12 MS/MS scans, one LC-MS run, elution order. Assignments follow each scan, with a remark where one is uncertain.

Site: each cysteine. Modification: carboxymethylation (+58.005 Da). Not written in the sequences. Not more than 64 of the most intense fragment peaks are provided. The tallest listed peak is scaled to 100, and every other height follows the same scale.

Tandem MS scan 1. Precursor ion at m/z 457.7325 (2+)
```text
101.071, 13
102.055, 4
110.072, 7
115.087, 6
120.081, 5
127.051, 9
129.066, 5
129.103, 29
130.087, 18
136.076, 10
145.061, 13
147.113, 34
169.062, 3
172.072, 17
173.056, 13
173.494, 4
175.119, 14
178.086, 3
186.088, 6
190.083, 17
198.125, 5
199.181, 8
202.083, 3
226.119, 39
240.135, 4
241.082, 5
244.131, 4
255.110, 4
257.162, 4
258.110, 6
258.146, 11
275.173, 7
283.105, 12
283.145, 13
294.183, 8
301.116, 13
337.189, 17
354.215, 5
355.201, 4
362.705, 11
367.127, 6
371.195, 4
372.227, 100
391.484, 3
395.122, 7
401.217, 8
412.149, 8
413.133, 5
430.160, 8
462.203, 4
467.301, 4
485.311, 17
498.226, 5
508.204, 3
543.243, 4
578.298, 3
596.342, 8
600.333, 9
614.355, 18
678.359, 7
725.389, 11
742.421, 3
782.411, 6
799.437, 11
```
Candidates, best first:
1. N[+0.9840]GQELPQK (prob. 99%)
Mods: deamidation on N1 | Molecular formula: C38H63N11O15 | Organism: Mus musculus | Measured neutral mass: 913.450 Da | Residues the ladder does not order: none
Identified fragments:
372.227,y3
226.119,PQ internal
147.113,y1
129.103,y1-H2O
614.355,y5
130.087,y1-NH3
485.311,y4
145.061,a2
101.071,immonium Q
301.116,b3
173.056,b2
283.105,b3-H2O
725.389,y6-NH3
258.146,y2-NH3
799.437,y7
362.705,y6-H2O++
596.342,y5-H2O
430.160,b4
412.149,b4-H2O
275.173,y2
782.411,y7-NH3
186.088,GQ internal
258.110,QE internal
413.133,b4-NH3
354.215,y3-H2O
198.125,PQ-CO internal
257.162,y2-H2O
467.301,y4-H2O
355.201,y3-NH3
102.055,immonium E
543.243,b5
371.195,QEL internal
742.421,y6

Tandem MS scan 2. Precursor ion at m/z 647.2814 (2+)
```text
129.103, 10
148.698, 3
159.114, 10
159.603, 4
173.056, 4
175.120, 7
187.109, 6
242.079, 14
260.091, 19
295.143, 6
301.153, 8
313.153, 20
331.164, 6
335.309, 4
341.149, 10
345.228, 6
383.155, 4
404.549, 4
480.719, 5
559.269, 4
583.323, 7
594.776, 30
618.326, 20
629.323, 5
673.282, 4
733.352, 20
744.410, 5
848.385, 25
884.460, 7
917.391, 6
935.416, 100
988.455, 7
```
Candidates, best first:
1. GDSVSDN[+0.9840]GSEAVR (prob. 99%)
Mods: deamidation on N7 | Molecular formula: C49H80N16O25 | Organism: Mus musculus | Measured neutral mass: 1292.548 Da | Residues the ladder does not order: G1-D2, G8-E10, A11-V12
Identified fragments:
935.416,y9
848.385,y8
618.326,y6
733.352,y7
260.091,b3
242.079,b3-H2O
341.149,b4-H2O
159.114,SV-CO internal
301.153,y6-NH3++
175.120,y1
345.228,y3
187.109,SV internal
173.056,b2

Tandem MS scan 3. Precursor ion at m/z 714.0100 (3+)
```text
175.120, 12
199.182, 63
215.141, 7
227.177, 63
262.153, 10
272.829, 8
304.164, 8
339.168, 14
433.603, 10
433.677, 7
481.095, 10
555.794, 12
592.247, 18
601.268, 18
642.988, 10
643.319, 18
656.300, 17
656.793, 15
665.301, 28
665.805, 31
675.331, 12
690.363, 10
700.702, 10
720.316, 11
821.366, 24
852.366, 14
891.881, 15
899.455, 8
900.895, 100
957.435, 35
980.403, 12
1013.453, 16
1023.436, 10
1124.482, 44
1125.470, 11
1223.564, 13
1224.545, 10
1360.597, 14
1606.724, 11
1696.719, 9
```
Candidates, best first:
1. ILLPN[+0.9840]NNHVTSDTGETEER (prob. 35%)
2. ILLPNN[+0.9840]NHVTSDTGETEER (prob. 35%)
3. ILLPNNN[+0.9840]HVTSDTGETEER (prob. 30%)
The site of the modification is ambiguous.
Organism: Mus musculus | Measured neutral mass: 2139.008 Da
Identified fragments (first sequence):
900.895,y16++
227.177,b2
199.182,a2
1124.482,y10
957.435,y17++
821.366,y7
891.881,y16-H2O++
852.366,y15++
1360.597,y12
1223.564,y11
175.120,y1
720.316,y6
1023.436,y9
304.164,y2

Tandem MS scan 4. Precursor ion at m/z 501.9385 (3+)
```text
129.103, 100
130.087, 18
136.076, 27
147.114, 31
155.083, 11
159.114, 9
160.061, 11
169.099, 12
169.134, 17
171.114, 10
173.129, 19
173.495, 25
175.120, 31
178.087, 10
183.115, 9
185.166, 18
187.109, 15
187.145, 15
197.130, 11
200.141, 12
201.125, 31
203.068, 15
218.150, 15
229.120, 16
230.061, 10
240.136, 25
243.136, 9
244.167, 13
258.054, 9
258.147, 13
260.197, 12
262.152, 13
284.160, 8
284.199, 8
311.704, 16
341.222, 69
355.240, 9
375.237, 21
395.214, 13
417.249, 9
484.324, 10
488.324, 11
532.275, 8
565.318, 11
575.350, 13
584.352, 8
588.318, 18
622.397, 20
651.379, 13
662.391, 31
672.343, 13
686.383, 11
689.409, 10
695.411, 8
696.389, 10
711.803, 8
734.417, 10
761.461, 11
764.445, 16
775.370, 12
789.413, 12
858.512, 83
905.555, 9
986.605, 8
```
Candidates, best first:
1. SN[+0.9840]SVEKPVSSLLSR (prob. 98%)
Mods: deamidation on N2 | Molecular formula: C63H110N18O24 | Organism: Mus musculus | Measured neutral mass: 1502.794 Da | Residues the ladder does not order: S1-N2, S3-E5
Identified fragments:
858.512,y8
662.391,y6
175.120,y1
375.237,y3
203.068,b2
262.152,y2
575.350,y5
651.379,y12++
488.324,y4
761.461,y7
986.605,y9
284.160,PVS internal

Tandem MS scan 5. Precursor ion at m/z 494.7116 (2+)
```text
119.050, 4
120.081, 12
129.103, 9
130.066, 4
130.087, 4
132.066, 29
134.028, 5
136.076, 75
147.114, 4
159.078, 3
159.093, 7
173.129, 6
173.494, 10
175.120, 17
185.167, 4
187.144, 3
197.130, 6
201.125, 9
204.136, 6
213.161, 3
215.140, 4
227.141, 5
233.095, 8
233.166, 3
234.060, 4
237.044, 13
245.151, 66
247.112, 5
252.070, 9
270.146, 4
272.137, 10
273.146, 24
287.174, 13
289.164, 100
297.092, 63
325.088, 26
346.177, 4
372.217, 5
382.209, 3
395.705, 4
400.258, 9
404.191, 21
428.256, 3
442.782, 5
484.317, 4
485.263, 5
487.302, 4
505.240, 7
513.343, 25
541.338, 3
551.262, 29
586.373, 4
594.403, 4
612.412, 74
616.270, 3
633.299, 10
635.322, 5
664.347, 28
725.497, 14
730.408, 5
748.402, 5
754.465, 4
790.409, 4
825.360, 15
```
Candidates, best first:
1. YCLFN[+0.9840]NR (prob. 99%)
Mods: deamidation on N5 | Molecular formula: C43H61N11O14S | Organism: Mus musculus | Measured neutral mass: 987.409 Da | Residues the ladder does not order: none
Identified fragments:
289.164,y2
136.076,immonium Y
297.092,a2
551.262,y4
664.347,y5
325.088,b2
404.191,y3
175.120,y1
825.360,y6
120.081,immonium F
272.137,y2-NH3

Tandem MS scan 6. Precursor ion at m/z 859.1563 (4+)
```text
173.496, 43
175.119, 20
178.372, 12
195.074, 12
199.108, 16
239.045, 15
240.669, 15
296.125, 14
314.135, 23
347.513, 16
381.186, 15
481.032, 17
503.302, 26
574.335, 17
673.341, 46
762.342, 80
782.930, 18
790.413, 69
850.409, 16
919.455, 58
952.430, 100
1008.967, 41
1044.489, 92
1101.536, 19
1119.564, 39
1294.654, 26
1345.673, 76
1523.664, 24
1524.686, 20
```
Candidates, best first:
1. KLEESGEDSHQDPAPPEGLAPESLESEATNLR with an M+1 precursor (prob. 90%)
Mods: none | Molecular formula: C143H226N40O58 | Organism: Mus musculus | Measured neutral mass: 3432.596 Da (M+1 peak) | Residues the ladder does not order: K1-A14, P15-G18, P21-E22, S23-L24, S26-E27, T29-L31
Identified fragments:
952.430,b18++
1044.489,b20++
762.342,b14++
1345.673,y12
790.413,y7
919.455,y8
673.341,y12++
1008.967,b19++
1119.564,y10
503.302,y4
1523.664,b14
314.135,PES internal
175.119,y1
574.335,y5
296.125,PES-H2O internal

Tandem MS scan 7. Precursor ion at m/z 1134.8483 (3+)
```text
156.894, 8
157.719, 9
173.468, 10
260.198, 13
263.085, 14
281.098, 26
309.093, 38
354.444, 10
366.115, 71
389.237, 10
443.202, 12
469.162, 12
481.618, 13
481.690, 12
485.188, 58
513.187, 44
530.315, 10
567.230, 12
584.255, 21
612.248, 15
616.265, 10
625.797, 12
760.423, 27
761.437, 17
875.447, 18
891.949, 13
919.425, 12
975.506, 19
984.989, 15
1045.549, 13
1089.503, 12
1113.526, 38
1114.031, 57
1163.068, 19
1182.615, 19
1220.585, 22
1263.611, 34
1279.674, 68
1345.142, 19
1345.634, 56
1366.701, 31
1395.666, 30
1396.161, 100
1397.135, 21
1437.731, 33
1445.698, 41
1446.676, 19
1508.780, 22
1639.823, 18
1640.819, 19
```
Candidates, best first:
1. CFGFVTYSNVEEADAAMAASPHAVDGNTVELK with an M+1 precursor (prob. 95%)
Mods: only the fixed ones | Molecular formula: C147H221N37O52S2 | Organism: Mus musculus | Measured neutral mass: 3401.523 Da (M+1 peak) | Residues the ladder does not order: C1-F2, S8-N9, E11-A16, A23-V24, G26-V29, L31-K32
Identified fragments:
1396.161,y27++ 13C
366.115,b3
1279.674,y12
485.188,a4
1114.031,y22++ 13C
1345.634,y26++ 13C
513.187,b4
309.093,b2
1113.526,y22++
1263.611,y25++
1437.731,y14
1366.701,y13
1395.666,y27++
760.423,y7
281.098,a2
1508.780,y15
584.255,a5
1163.068,y23++
1640.819,y16 13C
1345.142,y26++
1182.615,y11
875.447,y8
1639.823,y16
612.248,b5
1045.549,y10
260.198,y2
389.237,y3

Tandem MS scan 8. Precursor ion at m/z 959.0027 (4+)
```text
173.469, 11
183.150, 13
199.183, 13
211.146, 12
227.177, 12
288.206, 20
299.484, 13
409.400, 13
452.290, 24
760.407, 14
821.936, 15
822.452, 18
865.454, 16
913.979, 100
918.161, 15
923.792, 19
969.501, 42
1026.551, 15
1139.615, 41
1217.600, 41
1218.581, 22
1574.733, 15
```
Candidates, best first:
1. LLLENQGEAGGSLGSQPLLQPSPYGQSGISLSHLDLR with an M+1 precursor (prob. 60%)
Measured neutral mass: 3831.982 Da (M+1 peak)
Identified fragments:
913.979,y17++
969.501,y18-NH3++
1139.615,y21++
452.290,QPLL internal
288.206,y2
865.454,y16++
821.936,y15++
183.150,PL-CO internal
199.183,a2
211.146,PL internal
227.177,b2

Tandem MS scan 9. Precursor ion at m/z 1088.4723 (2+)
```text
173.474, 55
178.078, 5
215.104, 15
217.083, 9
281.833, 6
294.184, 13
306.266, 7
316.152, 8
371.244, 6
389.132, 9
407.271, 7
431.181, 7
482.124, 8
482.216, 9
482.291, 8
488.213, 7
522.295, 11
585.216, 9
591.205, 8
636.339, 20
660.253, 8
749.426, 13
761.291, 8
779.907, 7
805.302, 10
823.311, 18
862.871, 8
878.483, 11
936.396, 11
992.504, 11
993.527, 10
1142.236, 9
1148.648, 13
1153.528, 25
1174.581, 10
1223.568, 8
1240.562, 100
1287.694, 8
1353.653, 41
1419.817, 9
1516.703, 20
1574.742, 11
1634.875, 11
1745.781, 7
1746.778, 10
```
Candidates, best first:
1. VDTDGN[+0.9840]GYISCNELNDLFK (prob. 95%)
Mods: deamidation on N6 | Molecular formula: C92H138N22O37S | Organism: Mus musculus | Measured neutral mass: 2174.930 Da | Residues the ladder does not order: V1-D2, G5-G7, N12-E13, F18-K19
Identified fragments:
1240.562,y10
1353.653,y11
1153.528,y9
636.339,y5
1516.703,y12
823.311,b8
215.104,b2
749.426,y6
294.184,y2
936.396,b9
992.504,y8
522.295,y4
805.302,b8-H2O
1746.778,y15 13C
217.083,DT internal
389.132,DTDG internal
585.216,b6-H2O
316.152,b3
660.253,b7
1745.781,y15
407.271,y3
431.181,b4

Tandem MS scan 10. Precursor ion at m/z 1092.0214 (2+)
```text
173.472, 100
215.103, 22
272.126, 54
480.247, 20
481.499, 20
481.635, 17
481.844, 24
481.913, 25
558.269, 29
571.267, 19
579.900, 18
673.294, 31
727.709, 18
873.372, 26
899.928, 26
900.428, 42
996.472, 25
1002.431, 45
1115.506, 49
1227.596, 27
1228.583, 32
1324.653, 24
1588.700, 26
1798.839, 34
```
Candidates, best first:
1. DVGLPLCQALLEAEN[+0.9840]GNPDR (prob. 98%)
Mods: deamidation on N15 | Molecular formula: C91H147N25O35S | Organism: Mus musculus | Measured neutral mass: 2182.028 Da | Residues the ladder does not order: D1-V2, P5-L6, C7-A9, A13-E14, G16-R20
Identified fragments:
272.126,b3
1115.506,y10
1002.431,y9
900.428,y16++ 13C
1798.839,y16
1228.583,y11
673.294,y6
558.269,y5
873.372,y8
899.928,y16++
1588.700,y14
215.103,b2

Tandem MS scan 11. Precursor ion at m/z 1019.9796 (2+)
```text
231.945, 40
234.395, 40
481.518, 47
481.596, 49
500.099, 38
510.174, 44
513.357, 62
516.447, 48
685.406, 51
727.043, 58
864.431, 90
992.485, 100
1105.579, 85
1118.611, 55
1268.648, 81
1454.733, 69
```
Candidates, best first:
1. DPVN[+0.9840]GTWYIQSLCQSLR (prob. 90%)
Mods: deamidation on N4 | Molecular formula: C89H135N23O30S | Organism: Mus musculus | Measured neutral mass: 2037.945 Da | Residues the ladder does not order: D1-T6, S11-R17
Identified fragments:
992.485,y8
864.431,y7
1105.579,y9
1268.648,y10
1454.733,y11

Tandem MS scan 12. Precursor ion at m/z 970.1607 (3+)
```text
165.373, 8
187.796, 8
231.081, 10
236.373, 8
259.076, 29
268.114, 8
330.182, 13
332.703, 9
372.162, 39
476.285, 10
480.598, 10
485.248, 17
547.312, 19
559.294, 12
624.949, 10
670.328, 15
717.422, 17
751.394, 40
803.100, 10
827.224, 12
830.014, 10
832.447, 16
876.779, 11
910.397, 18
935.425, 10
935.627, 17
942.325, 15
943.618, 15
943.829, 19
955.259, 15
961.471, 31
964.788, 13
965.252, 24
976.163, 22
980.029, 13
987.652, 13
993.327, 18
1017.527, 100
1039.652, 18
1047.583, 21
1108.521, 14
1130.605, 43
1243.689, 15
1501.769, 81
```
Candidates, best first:
1. GLYGINEDVFLSVPCILGQN[+0.9840]GISDVVK (prob. 90%)
Mods: deamidation on N20 | Molecular formula: C130H206N30O43S | Organism: Mus musculus | Measured neutral mass: 2907.460 Da | Residues the ladder does not order: G1-V9, L11-V13, P14-C15, G18-Q19, G21-I22, S23-K27
Identified fragments:
1017.527,y10
1501.769,y14
1130.605,y11
751.394,y14++
372.162,PCI internal
961.471,b9
259.076,PC internal
547.312,y5
485.248,PCIL internal
717.422,y7
832.447,y8
1243.689,y12
670.328,PCILGQ internal
1108.521,b10
231.081,PC-CO internal

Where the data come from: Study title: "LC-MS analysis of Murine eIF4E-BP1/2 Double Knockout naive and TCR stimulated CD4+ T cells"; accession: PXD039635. Species sampled: Mus musculus. Experimental condition: material: CD4+ T cells. Digestion enzyme: trypsin. Instrument | Orbitrap Fusion.